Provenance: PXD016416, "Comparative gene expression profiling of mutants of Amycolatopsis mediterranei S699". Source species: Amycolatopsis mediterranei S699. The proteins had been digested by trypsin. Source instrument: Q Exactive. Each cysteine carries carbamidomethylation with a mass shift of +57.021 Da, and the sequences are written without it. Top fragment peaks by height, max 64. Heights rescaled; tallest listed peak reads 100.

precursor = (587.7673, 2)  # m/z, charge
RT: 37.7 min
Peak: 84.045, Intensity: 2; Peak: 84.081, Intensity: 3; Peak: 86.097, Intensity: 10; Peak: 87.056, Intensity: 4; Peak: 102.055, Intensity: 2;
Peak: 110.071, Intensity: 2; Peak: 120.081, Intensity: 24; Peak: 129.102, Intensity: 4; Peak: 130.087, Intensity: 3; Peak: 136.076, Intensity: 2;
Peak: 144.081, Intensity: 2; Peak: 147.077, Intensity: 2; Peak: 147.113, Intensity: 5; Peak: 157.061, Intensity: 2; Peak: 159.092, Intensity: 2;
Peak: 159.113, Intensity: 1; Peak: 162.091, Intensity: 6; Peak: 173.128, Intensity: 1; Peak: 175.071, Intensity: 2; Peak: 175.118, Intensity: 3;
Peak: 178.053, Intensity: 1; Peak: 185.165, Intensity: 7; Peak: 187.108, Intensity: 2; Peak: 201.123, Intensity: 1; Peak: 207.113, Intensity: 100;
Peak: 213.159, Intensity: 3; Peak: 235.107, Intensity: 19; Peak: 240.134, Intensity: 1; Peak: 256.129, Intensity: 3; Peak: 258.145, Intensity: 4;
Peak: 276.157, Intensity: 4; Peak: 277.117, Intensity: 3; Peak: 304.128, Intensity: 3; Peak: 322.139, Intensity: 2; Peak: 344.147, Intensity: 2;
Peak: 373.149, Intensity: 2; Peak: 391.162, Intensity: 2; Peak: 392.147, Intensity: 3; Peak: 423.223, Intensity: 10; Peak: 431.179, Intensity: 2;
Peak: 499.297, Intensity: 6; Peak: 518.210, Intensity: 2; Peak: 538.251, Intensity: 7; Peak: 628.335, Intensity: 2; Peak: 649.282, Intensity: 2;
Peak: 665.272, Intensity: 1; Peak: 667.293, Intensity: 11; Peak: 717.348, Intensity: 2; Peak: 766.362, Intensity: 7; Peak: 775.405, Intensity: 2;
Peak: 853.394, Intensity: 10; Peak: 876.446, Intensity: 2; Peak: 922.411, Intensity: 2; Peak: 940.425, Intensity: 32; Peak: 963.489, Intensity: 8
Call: SFSSVEDFEK, probability 0.99
PTMs: none | Elemental formula: C52H75N11O20 | Error: +0.9 ppm | Matched intensity: 79% | Bonds covered: 8 of 9 | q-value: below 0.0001 | Protein match: Transcriptional repressor NrdR (nrdR, A0A9R0NUK0) | Position in protein: 87-96 | Taxon: Amycolatopsis mediterranei
Assignments:
ion	m/z
a2	207.113
y8	940.425
F immonium	120.081
b2	235.107
y5	667.293
y3	423.223
y7	853.394
y4	538.251
y6	766.362
y1	147.113
y1-H2O	129.102
y2-H2O	258.145
y2	276.157
b3-H2O	304.128
K-NH3 immonium	84.081
internal FE	277.117
y1-NH3	130.087
internal EDF	392.147
E immonium	102.055
b3	322.139
y8-H2O	922.411
internal VED	344.147
y5-H2O	649.282
internal SS-CO	147.077
internal SV	187.108
E-H2O immonium	84.045
b4-H2O	391.162
internal SS-H2O	157.061
internal SVED	431.179
internal SS	175.071
internal SV-CO	159.113